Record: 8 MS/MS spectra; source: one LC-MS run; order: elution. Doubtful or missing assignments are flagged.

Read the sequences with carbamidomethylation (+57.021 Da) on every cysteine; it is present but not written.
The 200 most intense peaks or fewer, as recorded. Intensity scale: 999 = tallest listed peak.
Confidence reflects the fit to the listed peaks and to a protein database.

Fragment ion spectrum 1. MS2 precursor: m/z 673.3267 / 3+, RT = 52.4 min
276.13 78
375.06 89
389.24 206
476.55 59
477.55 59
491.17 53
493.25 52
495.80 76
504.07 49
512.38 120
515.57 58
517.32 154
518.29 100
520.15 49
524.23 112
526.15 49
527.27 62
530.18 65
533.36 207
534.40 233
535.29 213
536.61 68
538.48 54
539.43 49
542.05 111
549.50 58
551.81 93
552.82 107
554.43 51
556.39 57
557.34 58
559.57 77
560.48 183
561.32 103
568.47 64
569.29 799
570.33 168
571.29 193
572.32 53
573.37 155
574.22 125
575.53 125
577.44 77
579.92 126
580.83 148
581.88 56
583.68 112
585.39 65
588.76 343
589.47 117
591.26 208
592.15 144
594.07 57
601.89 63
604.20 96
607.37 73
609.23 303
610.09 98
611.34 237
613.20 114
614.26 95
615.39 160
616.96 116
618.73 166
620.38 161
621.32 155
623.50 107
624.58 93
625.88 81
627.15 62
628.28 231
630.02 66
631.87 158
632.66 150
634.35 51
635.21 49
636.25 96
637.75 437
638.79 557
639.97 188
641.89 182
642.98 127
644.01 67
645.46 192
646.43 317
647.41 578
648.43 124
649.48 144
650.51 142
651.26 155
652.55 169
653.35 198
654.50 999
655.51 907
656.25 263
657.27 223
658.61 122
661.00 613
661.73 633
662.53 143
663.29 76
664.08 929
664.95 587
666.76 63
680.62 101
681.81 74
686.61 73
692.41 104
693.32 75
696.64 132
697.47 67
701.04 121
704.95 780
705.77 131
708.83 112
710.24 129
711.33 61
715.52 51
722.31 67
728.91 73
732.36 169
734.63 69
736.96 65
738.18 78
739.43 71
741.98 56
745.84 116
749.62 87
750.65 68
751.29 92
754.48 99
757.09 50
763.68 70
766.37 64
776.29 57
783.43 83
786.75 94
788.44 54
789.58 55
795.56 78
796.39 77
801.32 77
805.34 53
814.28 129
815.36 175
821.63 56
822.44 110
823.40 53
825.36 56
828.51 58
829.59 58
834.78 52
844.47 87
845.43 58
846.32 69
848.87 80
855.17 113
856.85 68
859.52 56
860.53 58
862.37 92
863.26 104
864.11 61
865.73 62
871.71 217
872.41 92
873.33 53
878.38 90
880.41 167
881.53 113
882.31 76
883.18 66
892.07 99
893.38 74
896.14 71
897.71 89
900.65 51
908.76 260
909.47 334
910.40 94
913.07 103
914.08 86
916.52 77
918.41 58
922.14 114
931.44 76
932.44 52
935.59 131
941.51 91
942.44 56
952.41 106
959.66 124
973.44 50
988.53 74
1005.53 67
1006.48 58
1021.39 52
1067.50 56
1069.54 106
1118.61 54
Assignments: y2 +TR 276.13; y3 +I 389.24; y4 +Q 517.32; y7 +NDY 909.47; y9++ +NN 569.29; y10++ +L 625.88; y11++ +G 654.50; y12++ +T 704.95; y13++ +V 754.48; y16++ +STS 892.07; y17++ +S 935.59; b6 609.23; b7 +T 710.24; b9 +GL 880.41; b17++ 922.14; b6 isotope 610.09; b7 isotope 711.33; b9 isotope 881.53; y7 isotope 910.40
ID: FSSTSVTGLNNNDYQITR via the M+1 peak (confidence 0.99)
Calculated monoisotopic mass: 2015.9548 Da

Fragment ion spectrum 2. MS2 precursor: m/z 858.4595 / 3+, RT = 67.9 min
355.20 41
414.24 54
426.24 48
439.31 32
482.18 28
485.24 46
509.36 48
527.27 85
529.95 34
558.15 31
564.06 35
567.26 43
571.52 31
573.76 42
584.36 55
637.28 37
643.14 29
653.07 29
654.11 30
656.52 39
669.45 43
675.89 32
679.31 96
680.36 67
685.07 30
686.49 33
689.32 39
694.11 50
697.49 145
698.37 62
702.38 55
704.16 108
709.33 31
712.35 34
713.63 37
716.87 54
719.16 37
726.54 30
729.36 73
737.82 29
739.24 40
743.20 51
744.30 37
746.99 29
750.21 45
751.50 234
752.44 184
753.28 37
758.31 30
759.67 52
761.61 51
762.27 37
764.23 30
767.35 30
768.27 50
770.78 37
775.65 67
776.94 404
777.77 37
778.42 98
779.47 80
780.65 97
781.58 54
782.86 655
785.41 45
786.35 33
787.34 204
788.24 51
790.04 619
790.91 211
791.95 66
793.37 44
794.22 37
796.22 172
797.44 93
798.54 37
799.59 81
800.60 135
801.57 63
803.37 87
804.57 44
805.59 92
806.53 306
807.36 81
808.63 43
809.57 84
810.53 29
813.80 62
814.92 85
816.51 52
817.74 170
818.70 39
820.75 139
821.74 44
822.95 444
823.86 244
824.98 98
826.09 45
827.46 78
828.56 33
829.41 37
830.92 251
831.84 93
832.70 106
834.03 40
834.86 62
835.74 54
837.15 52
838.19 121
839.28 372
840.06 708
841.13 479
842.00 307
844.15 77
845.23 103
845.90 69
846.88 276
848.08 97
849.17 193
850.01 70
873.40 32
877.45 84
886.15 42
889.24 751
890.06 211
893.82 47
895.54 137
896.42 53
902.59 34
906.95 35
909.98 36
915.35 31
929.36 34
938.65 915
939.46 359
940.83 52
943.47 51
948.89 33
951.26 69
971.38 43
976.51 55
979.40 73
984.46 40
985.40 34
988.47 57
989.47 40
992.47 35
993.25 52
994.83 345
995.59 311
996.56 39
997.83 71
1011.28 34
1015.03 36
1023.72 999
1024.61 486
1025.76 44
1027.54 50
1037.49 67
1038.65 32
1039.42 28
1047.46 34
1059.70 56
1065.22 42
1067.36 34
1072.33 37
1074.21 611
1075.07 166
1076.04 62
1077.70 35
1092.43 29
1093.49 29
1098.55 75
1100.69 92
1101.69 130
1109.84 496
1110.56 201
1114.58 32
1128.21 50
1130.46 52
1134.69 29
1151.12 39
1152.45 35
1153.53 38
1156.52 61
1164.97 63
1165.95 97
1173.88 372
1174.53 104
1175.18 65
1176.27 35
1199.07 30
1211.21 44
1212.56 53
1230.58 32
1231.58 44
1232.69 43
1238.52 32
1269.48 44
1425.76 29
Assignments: y7 877.45; y15++ 790.04; y16++ +V 839.28; y17++ +V 889.24; y18++ +V 938.65; y20++ +GI 1023.72; y21++ +T 1074.21; y22++ +A 1109.84; y23++ +Q 1173.88; y23+++ 782.86; y24+++ +L 820.75; b3 +LLQ 355.20; b4 +A 426.24; b5 +T 527.27; b6 +G 584.36; b7 +I 697.49; b9 +VV 895.54; y22-H2O++ 1100.69; b8-H2O 778.42; y19++ or b10 994.83; b7 isotope 698.37; b9 isotope 896.42
ID: LLQATGIVVVPGSGFGQAPGTYHFR via the M+1 peak (confidence 0.98)
Calculated monoisotopic mass: 2571.3598 Da

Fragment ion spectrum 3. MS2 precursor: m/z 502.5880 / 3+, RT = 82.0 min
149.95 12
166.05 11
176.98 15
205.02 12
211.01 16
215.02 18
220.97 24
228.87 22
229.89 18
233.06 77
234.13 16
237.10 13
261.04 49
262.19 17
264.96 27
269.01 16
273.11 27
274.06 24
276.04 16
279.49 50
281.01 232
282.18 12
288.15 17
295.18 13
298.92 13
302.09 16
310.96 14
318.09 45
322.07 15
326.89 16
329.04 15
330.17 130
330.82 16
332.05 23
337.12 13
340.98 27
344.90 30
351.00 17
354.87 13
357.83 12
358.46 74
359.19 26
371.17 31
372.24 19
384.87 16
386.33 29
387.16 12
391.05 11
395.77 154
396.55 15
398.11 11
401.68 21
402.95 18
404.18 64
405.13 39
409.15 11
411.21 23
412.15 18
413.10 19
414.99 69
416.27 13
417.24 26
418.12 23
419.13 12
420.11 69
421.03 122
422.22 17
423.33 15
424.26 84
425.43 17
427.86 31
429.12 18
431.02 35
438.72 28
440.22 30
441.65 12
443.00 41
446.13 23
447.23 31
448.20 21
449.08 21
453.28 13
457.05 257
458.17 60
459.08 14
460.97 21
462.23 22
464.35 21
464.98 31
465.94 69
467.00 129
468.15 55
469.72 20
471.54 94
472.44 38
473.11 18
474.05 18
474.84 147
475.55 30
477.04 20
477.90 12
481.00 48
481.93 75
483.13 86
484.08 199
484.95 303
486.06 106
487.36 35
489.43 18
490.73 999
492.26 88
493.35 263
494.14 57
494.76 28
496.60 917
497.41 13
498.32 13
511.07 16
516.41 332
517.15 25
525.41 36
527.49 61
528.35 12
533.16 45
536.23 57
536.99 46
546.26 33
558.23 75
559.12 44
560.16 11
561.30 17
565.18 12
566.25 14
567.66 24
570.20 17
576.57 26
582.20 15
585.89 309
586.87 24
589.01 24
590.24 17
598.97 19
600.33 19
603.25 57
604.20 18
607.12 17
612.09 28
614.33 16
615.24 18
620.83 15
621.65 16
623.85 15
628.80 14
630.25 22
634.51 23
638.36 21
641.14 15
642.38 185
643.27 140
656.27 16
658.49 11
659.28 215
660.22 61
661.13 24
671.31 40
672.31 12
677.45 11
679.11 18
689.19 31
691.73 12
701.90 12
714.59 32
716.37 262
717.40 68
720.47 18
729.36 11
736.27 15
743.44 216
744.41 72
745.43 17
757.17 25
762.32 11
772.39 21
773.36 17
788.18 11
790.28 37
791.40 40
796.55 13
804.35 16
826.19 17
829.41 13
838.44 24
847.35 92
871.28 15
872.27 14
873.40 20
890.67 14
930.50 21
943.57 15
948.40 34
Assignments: y2 +AM 220.97; y4 +VH 457.05; y5 +T 558.23; y6 +T 659.28; y6++ 330.17; y7 +M 790.28; y7++ 395.77; b3 +FGI 318.09; b4 +V 417.24; b5 +E 546.26; b6 +G 603.25; b7 +L 716.37; b8 +M 847.35; b8++ 424.26; b9 +T 948.40; b9++ 474.84; y11-H2O++ 585.89; b10-H2O++ 516.41; prec-H2O+++ 496.60; y4 isotope 458.17; b6 isotope 604.20; y6 isotope 660.22; b7 isotope 717.40
ID: FGIVEGLMTTVHAM (confidence 0.99)
Calculated monoisotopic mass: 1504.7418 Da

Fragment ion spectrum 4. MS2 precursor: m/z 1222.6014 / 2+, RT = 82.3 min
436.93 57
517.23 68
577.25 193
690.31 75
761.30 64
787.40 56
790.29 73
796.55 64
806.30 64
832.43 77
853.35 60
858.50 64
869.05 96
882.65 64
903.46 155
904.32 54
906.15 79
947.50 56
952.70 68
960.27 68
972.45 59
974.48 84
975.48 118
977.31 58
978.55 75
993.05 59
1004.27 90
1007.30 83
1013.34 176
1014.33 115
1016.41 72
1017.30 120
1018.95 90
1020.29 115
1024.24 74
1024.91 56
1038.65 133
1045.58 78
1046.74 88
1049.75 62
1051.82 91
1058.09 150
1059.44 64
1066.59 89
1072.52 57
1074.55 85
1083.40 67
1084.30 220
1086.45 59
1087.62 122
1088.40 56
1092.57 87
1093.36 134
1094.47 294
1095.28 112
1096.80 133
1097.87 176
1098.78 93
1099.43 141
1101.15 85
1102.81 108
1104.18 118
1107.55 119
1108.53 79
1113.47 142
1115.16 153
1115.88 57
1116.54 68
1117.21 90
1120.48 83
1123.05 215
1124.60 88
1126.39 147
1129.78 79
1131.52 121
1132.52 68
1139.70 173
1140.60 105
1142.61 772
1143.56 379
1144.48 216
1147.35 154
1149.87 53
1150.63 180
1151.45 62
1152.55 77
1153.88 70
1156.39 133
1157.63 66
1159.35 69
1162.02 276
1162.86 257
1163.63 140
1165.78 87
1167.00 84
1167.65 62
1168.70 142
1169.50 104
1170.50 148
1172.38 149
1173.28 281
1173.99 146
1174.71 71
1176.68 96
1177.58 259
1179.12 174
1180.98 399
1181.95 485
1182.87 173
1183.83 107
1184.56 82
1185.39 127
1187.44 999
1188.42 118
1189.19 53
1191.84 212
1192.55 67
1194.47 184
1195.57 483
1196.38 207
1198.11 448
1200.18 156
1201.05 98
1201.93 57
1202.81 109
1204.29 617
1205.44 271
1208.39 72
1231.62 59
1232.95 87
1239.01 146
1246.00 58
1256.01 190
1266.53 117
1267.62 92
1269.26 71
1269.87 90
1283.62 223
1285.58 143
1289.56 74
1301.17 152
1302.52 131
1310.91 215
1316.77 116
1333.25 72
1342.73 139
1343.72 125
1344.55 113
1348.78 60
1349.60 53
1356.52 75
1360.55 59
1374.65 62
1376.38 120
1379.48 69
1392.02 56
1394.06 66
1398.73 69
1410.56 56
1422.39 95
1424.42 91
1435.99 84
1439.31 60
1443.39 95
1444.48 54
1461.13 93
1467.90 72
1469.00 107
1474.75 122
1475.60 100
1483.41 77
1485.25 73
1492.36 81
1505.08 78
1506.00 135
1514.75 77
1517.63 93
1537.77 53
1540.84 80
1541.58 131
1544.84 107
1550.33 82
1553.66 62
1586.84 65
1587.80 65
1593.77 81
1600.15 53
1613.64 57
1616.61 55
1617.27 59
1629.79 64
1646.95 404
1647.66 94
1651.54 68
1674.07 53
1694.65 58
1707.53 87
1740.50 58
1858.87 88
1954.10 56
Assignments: y5 577.25; y6 +L 690.31; y7 +A 761.30; y8 +A 832.43; y9 +A 903.46; y10 +A 974.48; y11 +A 1045.58; y12 +P 1142.61; y14 +SL 1342.73; y19 1858.87; b7 787.40; b13 1398.73; b15 +AA 1540.84; y12-H2O 1124.60; b10-H2O 1083.40; b11-H2O 1170.50; b12-H2O 1283.62; b16-H2O 1593.77; y9 isotope 904.32; y12 isotope 1143.56; y14 isotope 1343.72
ID: ENLDLSDLNSSLPAAAAALSAEDR via the M+1 peak (confidence 0.65)

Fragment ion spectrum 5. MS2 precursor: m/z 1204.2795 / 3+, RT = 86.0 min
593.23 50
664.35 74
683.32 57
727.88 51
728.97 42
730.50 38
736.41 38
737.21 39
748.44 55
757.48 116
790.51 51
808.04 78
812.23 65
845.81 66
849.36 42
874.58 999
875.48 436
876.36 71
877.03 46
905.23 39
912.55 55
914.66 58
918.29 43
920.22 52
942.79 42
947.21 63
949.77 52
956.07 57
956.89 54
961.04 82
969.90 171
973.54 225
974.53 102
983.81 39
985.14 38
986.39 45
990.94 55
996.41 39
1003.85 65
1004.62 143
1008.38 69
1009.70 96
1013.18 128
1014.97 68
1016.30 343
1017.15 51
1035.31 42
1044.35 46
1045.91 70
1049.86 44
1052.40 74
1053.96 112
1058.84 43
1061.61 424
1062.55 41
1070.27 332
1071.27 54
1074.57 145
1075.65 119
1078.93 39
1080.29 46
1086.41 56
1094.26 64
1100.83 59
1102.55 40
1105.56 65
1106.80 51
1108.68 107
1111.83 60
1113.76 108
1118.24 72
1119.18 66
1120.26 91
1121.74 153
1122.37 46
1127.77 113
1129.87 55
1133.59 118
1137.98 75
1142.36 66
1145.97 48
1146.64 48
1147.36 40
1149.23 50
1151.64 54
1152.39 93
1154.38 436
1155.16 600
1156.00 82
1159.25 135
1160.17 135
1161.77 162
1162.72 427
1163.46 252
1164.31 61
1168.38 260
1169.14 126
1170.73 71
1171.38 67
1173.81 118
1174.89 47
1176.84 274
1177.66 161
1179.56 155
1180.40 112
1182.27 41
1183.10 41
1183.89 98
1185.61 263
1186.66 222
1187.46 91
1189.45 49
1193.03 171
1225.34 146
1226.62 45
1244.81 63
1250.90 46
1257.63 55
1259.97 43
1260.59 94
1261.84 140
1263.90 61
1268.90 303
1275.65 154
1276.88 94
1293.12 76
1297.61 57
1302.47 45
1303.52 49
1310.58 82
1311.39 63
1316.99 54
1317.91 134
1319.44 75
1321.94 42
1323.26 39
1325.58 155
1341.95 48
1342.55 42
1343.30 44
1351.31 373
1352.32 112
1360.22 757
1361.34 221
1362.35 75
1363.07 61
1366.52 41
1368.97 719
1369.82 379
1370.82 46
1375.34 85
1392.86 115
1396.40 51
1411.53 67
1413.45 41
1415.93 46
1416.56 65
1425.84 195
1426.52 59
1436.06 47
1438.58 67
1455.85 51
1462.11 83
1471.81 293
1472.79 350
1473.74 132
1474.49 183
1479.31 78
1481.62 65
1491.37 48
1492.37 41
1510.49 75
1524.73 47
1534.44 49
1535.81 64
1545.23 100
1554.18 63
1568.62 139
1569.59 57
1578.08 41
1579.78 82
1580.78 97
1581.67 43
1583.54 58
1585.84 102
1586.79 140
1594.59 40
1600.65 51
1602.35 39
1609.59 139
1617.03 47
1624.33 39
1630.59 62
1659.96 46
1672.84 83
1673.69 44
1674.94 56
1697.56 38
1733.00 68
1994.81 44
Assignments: y6 664.35; y8 +PI 874.58; y9 +V 973.54; y10 +T 1074.57; y11 +S 1161.77; y12 +N 1275.65; y14 +PV 1471.81; y15 +N 1585.84; y16 +S 1672.84; y19++ +NMI 1016.30; y27++ 1462.11; b15 1579.78; b19++ 1013.18; b20++ +N 1070.27; b22++ +PV 1168.38; b23++ +N 1225.34; b24++ +S 1268.90; b26++ +TV 1368.97; b31++ 1609.59; b22-H2O++ 1159.25; b30++ or y29-H2O++ 1545.23; y8 isotope 875.48; y9 isotope 974.53; y10 isotope 1075.65; y16 isotope 1673.69
ID: GLCTAIATHCPNALVNMISNPVNSTVPIAAEVFK via the M+1 peak (confidence 0.85)
Calculated monoisotopic mass: 3608.8153 Da

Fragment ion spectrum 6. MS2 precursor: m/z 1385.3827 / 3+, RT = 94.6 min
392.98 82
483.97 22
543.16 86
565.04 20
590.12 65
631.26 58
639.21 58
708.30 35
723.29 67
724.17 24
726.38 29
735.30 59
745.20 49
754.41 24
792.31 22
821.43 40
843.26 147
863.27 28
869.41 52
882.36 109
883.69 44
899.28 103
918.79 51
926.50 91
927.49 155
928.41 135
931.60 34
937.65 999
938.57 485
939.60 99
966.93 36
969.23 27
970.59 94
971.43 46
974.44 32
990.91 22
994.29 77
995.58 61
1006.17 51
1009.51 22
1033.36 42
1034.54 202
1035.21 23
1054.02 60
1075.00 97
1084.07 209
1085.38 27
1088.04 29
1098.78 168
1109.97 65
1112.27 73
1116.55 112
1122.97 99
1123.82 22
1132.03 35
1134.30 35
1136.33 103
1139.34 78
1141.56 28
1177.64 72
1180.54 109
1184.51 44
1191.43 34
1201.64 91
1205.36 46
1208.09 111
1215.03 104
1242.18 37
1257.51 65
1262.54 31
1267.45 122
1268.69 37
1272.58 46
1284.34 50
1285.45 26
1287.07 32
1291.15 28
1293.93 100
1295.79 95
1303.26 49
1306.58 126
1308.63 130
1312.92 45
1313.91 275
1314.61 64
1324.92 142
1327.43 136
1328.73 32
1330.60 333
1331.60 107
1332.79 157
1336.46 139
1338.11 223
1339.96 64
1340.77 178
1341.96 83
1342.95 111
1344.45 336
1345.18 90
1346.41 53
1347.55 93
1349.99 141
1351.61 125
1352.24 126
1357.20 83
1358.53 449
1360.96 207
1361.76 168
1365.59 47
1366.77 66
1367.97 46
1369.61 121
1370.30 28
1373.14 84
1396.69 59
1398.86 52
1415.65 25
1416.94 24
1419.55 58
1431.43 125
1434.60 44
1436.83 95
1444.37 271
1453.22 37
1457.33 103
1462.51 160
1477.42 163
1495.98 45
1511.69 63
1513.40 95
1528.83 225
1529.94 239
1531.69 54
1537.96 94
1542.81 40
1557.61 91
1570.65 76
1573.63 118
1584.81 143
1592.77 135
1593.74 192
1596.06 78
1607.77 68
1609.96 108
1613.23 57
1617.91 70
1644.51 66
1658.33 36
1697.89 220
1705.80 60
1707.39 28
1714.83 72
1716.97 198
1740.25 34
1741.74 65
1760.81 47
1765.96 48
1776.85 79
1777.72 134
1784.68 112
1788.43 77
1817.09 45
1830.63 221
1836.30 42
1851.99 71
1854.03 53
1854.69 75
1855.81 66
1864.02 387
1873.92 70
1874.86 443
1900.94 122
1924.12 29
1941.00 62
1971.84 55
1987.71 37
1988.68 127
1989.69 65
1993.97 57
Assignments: y5 639.21; y6 +S 726.38; y15 1776.85; y16 +P 1873.92; y16++ 937.65; y23++ 1313.91; y24++ +L 1370.30; y33++ 1765.96; y35++ +PV 1864.02; b7 723.29; b10 +GGH 974.44; b13 +AGV 1201.64; b16 +TIL 1528.83; b19 +PLL 1851.99; b19++ 926.50; b21++ +SQ[+0.9840] 1034.54; b22++ +V 1084.07; b31++ 1593.74; b32++ +E 1658.33; y7-H2O 821.43; b31-H2O++ 1584.81; b7 isotope 724.17
ID: DVNVPVVGGHAGVTILPLLSQ[+0.9840]VNPPCSFTSEEISYLTSR (confidence 0.40); DVNVPVVGGHAGVTILPLLSQVN[+0.9840]PPCSFTSEEISYLTSR (confidence 0.15); DVNVPVVGGHAGVTILPLLSQVNPPCSFTSEEISYLTSR via the M+1 peak (confidence 0.15)
The 1 Da shift has two readings: isotope or deamidation.

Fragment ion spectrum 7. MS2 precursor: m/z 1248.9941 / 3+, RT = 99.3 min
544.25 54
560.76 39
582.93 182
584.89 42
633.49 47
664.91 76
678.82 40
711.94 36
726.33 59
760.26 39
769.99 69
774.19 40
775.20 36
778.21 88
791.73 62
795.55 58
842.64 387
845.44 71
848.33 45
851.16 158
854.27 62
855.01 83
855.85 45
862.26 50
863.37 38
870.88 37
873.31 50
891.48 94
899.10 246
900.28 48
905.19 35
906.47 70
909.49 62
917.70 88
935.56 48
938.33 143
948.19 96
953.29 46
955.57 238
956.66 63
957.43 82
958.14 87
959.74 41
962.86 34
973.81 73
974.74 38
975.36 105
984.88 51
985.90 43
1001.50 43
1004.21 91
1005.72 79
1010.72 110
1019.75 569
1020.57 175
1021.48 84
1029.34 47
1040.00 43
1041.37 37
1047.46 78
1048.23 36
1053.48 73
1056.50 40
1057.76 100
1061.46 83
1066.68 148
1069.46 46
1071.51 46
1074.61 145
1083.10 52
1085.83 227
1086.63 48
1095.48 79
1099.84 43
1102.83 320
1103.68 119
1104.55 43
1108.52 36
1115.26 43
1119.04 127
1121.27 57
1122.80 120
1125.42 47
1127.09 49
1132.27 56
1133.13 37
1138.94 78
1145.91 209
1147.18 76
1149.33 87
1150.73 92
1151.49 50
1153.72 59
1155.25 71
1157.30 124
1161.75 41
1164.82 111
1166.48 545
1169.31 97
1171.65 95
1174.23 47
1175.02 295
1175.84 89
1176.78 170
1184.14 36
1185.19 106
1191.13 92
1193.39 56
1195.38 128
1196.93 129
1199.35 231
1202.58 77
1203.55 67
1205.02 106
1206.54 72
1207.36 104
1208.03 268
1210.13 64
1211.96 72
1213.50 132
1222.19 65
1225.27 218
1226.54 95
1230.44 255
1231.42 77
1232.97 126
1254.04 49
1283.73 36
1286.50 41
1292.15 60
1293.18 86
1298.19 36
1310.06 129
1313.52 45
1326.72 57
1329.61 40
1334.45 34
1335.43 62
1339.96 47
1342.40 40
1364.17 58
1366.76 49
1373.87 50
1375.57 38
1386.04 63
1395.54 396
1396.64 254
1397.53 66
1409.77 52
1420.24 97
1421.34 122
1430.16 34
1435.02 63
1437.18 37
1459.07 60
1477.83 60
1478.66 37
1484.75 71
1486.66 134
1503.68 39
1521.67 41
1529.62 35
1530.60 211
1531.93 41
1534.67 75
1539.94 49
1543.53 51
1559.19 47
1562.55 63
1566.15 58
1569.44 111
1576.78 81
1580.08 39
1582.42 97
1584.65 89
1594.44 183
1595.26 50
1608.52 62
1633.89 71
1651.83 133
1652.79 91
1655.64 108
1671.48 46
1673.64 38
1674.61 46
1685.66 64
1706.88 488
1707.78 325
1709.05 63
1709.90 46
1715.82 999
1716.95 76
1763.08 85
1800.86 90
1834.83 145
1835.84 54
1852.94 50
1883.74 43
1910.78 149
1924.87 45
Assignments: y9 1074.61; y12 +FSS 1395.54; y15 +PTI 1706.88; y16 +Q 1834.83; y25++ 1420.24; b9 906.47; b16 1633.89; b17++ +Y 899.10; b18++ +L 955.57; b21++ +QPT 1119.04; b22++ +I 1175.02; b29++ 1594.44; b30++ +N 1651.83; b31++ +Q 1715.82; b19-H2O++ 1010.72; b19++ or b10 1019.75; y12 isotope 1396.64; y15 isotope 1707.78; y16 isotope 1835.84
ID: LDGALTHVVIPAFDIAYLQPTIFSSFQLENQPAK via the M+1 peak (confidence 0.90)
Calculated monoisotopic mass: 3742.9610 Da

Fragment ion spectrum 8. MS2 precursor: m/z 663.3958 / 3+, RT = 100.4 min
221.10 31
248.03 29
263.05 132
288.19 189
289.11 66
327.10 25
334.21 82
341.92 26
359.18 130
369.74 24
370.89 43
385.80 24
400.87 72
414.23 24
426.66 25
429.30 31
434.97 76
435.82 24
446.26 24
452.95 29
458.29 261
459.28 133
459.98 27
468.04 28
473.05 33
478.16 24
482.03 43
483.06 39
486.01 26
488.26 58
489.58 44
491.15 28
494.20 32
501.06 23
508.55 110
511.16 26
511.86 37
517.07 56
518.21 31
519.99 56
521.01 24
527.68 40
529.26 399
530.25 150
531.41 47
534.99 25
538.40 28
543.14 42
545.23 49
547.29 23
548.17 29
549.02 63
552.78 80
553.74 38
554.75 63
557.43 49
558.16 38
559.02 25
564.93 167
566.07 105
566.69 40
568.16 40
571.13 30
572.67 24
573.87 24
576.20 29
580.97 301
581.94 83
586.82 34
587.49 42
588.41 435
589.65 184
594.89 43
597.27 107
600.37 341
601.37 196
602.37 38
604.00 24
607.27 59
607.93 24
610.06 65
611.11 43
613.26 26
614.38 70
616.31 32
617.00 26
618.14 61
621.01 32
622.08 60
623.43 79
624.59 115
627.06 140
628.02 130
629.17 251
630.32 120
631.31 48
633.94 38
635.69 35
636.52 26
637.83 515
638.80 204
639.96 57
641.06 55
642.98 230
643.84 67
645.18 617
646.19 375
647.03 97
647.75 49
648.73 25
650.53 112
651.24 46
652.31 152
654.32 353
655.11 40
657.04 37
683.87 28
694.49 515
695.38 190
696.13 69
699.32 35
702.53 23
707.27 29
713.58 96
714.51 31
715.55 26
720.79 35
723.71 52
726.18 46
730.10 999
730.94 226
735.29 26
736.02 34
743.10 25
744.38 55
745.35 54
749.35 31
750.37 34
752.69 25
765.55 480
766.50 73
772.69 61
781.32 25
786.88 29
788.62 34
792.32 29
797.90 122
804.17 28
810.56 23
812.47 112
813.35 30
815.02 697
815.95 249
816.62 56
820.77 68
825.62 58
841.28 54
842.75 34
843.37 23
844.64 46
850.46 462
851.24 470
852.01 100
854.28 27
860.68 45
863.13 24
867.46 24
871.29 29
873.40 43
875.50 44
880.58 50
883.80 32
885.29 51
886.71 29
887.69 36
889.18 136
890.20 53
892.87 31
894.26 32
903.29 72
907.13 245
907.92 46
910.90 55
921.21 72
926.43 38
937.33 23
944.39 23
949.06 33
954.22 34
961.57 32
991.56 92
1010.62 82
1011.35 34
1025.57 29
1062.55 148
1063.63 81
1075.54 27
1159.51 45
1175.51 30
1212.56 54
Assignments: y2 +LR 288.19; y3 +A 359.18; y4 +V 458.29; y5 +A 529.26; y6 +A 600.37; y7 +L 713.58; y8 +V 812.47; y20++ 889.18; b14++ 588.41; b15++ +V 637.83; b16++ +L 694.49; b17++ +A 730.10; b18++ +A 765.55; b19++ +V 815.02; b20++ +A 850.46; b21++ +L 907.13; b12-H2O++ 508.55; y5 isotope 530.25; y7 isotope 714.51; y8 isotope 813.35
ID: LPPPATAAAATAAAVLAAVALR via the M+1 peak (confidence 0.90)
Calculated monoisotopic mass: 1986.1626 Da

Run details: Protease used: trypsin. Fragmentation mode: CID. The fragment scans are low resolution (about ±0.5 m/z).